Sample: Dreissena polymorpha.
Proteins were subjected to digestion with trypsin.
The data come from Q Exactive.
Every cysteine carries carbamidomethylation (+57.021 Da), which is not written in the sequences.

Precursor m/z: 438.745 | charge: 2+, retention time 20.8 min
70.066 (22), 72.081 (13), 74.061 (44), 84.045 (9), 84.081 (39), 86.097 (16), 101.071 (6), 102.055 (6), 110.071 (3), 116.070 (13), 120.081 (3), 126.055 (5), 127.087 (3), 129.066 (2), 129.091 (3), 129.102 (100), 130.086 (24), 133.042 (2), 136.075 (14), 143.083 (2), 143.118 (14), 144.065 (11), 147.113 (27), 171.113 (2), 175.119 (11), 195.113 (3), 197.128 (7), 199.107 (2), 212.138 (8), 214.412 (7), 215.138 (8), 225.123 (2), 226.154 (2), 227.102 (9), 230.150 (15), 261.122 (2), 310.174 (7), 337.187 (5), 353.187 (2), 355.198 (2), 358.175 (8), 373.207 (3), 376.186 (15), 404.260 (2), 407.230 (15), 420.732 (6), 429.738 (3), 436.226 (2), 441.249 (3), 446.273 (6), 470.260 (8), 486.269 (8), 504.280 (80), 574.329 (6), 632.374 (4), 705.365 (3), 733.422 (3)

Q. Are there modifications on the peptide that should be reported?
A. Yes. Present: acetylation on the N-terminus.

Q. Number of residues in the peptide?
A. 7 residues.

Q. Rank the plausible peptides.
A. (ac)-TTKPPYK
Estimated confidence: 99%

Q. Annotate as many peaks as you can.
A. 70.066 imm(P); 74.061 imm(T); 84.081 imm(K-NH3); 116.070 a1+; 129.102 y1-H2O+; 130.086 y1-NH3+; 136.075 imm(Y); 144.065 b1+; 147.113 y1+; 227.102 b2-H2O+; 310.174 y2+; 355.198 b3-H2O+; 358.175 int(PPY); 373.207 b3+; 407.230 y3+; 429.738 parent-H2O++; 470.260 b4+; 486.269 y4-H2O+; 504.280 y4+; 632.374 y5+; 733.422 y6+

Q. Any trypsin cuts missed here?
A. Zero missed sites.

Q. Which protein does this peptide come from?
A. Adenosylhomocysteinase (DPMN_193102, A0A9D3Y3L3), residues 2 to 8.